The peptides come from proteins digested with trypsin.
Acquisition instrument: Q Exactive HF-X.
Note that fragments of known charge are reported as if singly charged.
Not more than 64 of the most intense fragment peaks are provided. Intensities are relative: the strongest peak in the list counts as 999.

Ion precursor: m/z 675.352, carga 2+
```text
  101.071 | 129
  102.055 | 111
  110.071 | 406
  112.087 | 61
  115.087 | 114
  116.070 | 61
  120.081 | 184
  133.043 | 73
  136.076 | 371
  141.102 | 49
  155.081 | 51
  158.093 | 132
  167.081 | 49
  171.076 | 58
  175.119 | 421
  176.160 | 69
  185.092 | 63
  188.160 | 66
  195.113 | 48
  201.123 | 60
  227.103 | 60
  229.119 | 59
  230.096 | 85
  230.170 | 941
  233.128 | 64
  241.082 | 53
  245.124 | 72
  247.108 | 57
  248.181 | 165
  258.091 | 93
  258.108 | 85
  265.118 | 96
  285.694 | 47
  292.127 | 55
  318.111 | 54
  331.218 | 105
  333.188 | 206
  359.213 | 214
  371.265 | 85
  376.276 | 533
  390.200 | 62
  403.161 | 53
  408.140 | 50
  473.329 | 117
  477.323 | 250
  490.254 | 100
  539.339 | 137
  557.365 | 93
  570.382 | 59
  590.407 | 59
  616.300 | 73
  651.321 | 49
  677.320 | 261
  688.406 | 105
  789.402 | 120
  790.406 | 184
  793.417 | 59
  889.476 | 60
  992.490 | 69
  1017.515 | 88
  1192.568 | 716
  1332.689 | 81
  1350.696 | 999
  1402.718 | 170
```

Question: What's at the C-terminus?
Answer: Arginine, symbol R.

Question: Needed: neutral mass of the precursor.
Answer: M = (m/z − 1.00728) × 2 = 1348.689 Da.

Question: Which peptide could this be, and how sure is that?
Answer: (+229.16)-EMADIVEASR - 98%

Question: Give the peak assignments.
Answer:
230.170 whole tag
175.119 y1
359.213 b1
333.188 y3
158.093 y1-NH3
789.402 b5
102.055 E immonium
331.218 a1
490.254 b2
1017.515 b7
245.124 y2-NH3
112.087 R-NH3 immonium